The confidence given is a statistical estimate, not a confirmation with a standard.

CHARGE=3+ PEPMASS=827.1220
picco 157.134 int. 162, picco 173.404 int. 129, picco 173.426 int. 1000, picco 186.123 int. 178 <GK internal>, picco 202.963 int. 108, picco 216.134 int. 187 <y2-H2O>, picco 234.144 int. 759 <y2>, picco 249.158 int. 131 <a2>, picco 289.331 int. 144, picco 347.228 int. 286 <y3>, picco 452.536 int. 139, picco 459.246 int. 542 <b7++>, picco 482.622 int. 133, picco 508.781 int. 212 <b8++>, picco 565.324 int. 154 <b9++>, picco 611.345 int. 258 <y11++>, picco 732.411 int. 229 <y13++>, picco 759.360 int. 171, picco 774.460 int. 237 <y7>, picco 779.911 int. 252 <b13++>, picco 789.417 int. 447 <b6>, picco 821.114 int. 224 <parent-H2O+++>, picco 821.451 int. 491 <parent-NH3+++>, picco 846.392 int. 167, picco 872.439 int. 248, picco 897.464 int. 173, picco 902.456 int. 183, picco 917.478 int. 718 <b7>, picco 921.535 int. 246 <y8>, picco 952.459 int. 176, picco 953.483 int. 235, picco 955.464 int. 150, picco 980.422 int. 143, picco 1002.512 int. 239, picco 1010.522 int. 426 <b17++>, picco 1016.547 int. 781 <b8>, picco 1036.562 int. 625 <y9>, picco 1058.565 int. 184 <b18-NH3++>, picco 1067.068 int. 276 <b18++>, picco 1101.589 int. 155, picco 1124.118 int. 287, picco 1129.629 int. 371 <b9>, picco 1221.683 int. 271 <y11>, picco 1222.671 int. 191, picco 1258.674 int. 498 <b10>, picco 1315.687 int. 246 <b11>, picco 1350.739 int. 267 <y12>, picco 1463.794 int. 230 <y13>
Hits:
1) YIRDLQQVLEGKDFSINIISK | very strong, 99%
Molecular formula: C112H183N29O34 | Error: -1.6 ppm | Bonds covered: 12 of 20 | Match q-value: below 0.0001 | Species: [Clostridium] asparagiforme | Neutral mass: 2478.344 Da | Order not fixed by the main ion series: Y1-Q6, S15-N17, S20-K21

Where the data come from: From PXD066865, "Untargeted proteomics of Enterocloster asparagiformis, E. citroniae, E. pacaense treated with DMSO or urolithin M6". Conditions of this sample: material: cell lysate; treatment: vehicle (DMSO); time: 4 h. For digestion, trypsin was used. The experiment used Orbitrap Fusion as its mass spectrometer.